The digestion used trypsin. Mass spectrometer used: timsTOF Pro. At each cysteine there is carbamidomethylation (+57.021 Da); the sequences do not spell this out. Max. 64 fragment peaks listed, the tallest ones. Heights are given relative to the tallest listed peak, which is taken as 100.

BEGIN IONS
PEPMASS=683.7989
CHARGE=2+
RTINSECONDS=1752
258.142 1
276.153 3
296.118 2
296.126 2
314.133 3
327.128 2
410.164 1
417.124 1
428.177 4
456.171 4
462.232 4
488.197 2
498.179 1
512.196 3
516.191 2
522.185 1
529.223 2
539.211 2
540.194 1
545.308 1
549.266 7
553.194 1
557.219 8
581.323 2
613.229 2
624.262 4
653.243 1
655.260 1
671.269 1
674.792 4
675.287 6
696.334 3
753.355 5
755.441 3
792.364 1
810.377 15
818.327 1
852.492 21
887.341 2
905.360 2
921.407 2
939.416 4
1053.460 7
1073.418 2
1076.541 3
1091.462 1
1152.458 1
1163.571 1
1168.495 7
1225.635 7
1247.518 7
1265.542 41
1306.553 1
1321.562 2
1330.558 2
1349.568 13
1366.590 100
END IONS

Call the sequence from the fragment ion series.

Precursor neutral mass is 1365.583 Da (m/z 683.7989, charge state 2+).

From the C-terminus, the y series, with water plus one proton (19.018) as its origin:
y2 276.153: +257.135 = possibly A + W, or E + K, or R + T (order not shown)
y3 462.232: +186.079 = W
y4 549.266: +87.034 = S
y5 696.334: +147.068 = F
y6 753.355: +57.021 = G
y7 810.377: +57.022 = G
y8 939.416: +129.039 = E
y9 1053.460: +114.044 = N
y10 1168.495: +115.035 = D
y11 1265.542: +97.047 = P
The whole peptide (MH+) lies 101.05 above the last y ion, matching T

b ladder, starting at 1.007 for a proton, read from the N-terminus:
b ion 314.133: +313.126 = an unassigned stretch
b ion 428.177: +114.044 = N
b ion 557.219: +129.042 = E
b ion 671.269: +114.050 = tentatively N, or G + G
b ion 818.327: +147.058 = F
b ion 905.360: +87.033 = S
What is left from the last b ion to MH+ less water: 443.22 = an unassigned stretch

The steps fix TPDNEGGFSW[gap 257.135], where a mass stands for residues that they leave open.

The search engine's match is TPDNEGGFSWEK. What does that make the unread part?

- EK: calculated 257.138, observed 257.135
Its calculated mass is 1365.584 Da, and the precursor gives 1365.583.

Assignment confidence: secure
Fragment assignments:
| m/z | ion |
|---|---|
| 1366.590 | precursor |
| 1265.542 | y11 |
| 810.377 | y7 |
| 557.219 | b5 |
| 1247.518 | y11-H2O |
| 1168.495 | y10 |
| 1053.460 | y9 |
| 549.266 | y4 |
| 675.287 | precursor-NH3++ |
| 753.355 | y6 |
| 939.416 | y8 |
| 428.177 | b4 |
| 674.792 | precursor-H2O++ |
| 624.262 | y11-H2O++ |
| 462.232 | y3 |
| 456.171 | int(PDNE) |
| 314.133 | b3 |
| 696.334 | y5 |
| 276.153 | y2 |
| 327.128 | int(PDN) |
| 905.360 | b9 |
| 1073.418 | b10-H2O |
| 887.341 | b9-H2O |
| 529.223 | a5 |
| 539.211 | b5-H2O |
| 921.407 | y8-H2O |
| 296.126 | b3-H2O |
| 410.164 | b4-H2O |
| 258.142 | y2-H2O |
| 818.327 | b8 |
| 671.269 | b7 |
| 540.194 | b5-NH3 |
| 792.364 | y7-H2O |
| 653.243 | b7-H2O |